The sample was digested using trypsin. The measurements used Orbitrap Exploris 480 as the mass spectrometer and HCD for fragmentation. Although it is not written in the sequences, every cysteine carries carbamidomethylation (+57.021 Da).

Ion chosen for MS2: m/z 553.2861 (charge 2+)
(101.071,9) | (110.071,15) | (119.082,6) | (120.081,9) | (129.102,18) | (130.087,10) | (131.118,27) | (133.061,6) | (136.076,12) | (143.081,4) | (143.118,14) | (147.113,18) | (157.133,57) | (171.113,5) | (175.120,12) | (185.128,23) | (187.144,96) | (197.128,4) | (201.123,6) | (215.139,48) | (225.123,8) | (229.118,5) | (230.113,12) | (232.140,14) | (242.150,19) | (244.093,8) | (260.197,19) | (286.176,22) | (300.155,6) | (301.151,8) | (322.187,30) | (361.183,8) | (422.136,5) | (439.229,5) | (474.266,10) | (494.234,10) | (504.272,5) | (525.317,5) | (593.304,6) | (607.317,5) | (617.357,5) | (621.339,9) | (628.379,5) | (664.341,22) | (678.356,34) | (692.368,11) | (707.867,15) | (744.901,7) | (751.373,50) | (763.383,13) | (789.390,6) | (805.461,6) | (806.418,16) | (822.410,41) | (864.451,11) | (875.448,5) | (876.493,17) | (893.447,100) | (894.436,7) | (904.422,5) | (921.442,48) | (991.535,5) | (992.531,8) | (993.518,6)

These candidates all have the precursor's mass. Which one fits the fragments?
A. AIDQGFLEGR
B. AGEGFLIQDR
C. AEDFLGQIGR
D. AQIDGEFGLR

Option A. Matches (b and y ions) = 10 for A, 1 for B, 2 for C and 3 for D.

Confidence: confident
Fragment annotation: Imm-Q = 101.071, Imm-F = 120.081, a2 = 157.133, y1 = 175.120, b2 = 185.128, y2 = 232.140, b3 = 300.155, y3 = 361.183, y4 = 474.266, y5 = 621.339, y6 = 678.356, y7-NH3 = 789.390, y7 = 806.418, y8-NH3 = 904.422, y8 = 921.442
Probably co-isolated: TQAIVFVDGR/2 at m/z 553.30, with b2 = 230.113, b3 = 301.151, y5 = 593.304, y6 = 692.368, y7 = 805.461, y8 = 876.493